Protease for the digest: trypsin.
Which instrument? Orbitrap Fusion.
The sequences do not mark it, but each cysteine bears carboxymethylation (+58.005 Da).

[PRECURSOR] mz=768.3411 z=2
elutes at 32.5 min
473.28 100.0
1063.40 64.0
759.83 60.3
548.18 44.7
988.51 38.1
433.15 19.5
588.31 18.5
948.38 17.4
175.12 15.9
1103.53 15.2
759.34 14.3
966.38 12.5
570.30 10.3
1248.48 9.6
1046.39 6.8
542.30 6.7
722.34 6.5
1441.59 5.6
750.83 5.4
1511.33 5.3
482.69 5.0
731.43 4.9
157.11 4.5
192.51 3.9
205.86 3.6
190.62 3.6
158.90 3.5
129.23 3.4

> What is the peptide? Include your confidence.
RCDDLSAEN[Deamidated]GQLR - secure

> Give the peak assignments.
175.12	y1
473.28	y4
588.31	y5
988.51	y9
1103.53	y10
433.15	b3
548.18	b4
948.38	b8
1063.40	b9
1248.48	b11
157.11	y1-H2O
1046.39	b9-NH3
759.34	prec-H2O++
759.83	prec-NH3++